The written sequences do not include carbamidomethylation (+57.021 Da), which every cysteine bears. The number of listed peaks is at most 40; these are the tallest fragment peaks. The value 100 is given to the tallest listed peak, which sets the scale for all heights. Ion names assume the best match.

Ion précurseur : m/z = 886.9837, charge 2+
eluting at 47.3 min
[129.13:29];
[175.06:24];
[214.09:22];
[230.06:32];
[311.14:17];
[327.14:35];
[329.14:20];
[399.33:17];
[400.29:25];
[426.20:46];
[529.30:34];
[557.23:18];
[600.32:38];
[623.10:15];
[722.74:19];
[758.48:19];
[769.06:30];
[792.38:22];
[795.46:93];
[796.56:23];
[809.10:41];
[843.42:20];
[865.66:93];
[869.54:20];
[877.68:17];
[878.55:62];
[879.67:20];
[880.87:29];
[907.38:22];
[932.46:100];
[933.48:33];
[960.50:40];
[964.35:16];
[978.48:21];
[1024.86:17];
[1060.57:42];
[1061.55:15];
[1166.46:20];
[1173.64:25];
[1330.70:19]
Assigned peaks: 175.06 = y(1); 399.33 = y(3); 795.46 = y(6); 932.46 = y(7); 1060.57 = y(8); 1173.64 = y(9); 623.10 = y(10)++; 758.48 = y(13)++; 809.10 = y(14)++; 329.14 = b(3); 400.29 = b(4); 529.30 = b(5); 600.32 = b(6); 978.48 = b(9); 311.14 = b(3)-H2O; 960.50 = b(9)-H2O; 129.13 = a(1); 230.06 = a(2); 796.56 = y(6) iso1; 933.48 = y(7) iso1; 1061.55 = y(8) iso1
Assignment: (+43.01)-ITAAEALKHPWISHR (confidence 85%)
Chemical formula: C80H125N25O21; Mass error: +2.6 ppm; Matched intensity: 56%; Backbone bonds with an ion: 11 of 14; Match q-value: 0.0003; Protein match: Calcium/calmodulin-dependent protein kinase type II subunit alpha (Camk2a, P11798); Protein positions: 260-274; Protein's organism: Mus musculus

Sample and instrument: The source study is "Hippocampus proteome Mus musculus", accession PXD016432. Species sampled: Mus musculus. For digestion, trypsin was used. The instrument was Orbitrap Fusion ETD, and the fragmentation method was HCD. Expect fragment mass errors of up to 0.5 m/z.